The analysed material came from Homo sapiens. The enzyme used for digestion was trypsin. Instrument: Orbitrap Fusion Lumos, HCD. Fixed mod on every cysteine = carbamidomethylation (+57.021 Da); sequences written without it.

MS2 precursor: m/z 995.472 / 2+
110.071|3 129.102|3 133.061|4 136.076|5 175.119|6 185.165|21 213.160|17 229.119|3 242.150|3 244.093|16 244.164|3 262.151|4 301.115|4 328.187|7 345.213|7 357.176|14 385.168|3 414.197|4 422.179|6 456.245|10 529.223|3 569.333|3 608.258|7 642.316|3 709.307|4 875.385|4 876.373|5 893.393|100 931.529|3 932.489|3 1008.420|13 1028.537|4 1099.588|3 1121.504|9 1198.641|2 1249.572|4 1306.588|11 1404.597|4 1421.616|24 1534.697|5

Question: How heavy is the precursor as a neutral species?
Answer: The m/z less the proton mass (1.00728), all multiplied by 2, is 1988.929 Da.

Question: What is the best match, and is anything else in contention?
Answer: VIDQLN(deam)GQLDPSTWCSR
Confidence in the match: firm, 99%

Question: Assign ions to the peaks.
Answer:
ion	m/z
y1	175.12
a2	185.17
b2	213.16
int(ID)	229.12
int(QL)	242.15
int(DQ)	244.09
y2	262.15
int(N(deam)GQ)	301.12
b3	328.19
int(IDQ)	357.18
int(QLN(deam)G)	414.20
y3	422.18
b4	456.25
b5	569.33
y4	608.26
y5	709.31
y7-H2O	875.39
y7-NH3	876.37
y7	893.39
y8	1008.42
y9	1121.50
y10	1249.57
y11	1306.59
y12-NH3	1404.60
y12	1421.62
y13	1534.70

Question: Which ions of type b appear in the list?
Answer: b2, b3, b4 and b5.

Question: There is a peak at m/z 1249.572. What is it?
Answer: Assignment for m/z 1249.572: y10, i.e. the last 10 residues (QLDPSTWCSR), charge 1+.